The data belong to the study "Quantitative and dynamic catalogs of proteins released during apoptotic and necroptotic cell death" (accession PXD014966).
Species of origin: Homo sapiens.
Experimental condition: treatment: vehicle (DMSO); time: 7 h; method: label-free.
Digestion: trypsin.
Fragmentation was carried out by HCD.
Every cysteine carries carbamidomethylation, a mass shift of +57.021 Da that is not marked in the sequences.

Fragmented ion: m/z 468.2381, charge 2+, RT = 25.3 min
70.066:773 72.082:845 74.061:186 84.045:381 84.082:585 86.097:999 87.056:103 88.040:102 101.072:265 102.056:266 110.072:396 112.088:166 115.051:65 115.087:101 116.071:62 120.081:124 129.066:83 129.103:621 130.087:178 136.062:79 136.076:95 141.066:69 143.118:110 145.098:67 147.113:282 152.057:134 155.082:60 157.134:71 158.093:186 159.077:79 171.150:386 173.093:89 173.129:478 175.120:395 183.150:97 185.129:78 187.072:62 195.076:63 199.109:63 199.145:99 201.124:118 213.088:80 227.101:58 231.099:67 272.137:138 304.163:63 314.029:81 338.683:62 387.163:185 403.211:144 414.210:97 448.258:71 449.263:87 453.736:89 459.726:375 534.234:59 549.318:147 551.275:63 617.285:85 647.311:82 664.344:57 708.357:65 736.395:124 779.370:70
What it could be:
#1 RDDFLGGR, probability 0.85
Modified residues: none | Calculated monoisotopic mass: 934.4621 Da | Explained intensity: 26% | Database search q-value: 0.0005 | Residues the ladder does not order: none
Marked peaks: 86.097 (L/I immonium); 175.120 (y1); 459.726 (precursor-NH3++); 158.093 (y1-NH3); 387.163 (b3); 112.088 (R-NH3 immonium); 549.318 (y5); 272.137 (b2); 120.081 (F immonium); 88.040 (D immonium); 647.311 (b5); 779.370 (y7); 534.234 (b4); 664.344 (y6)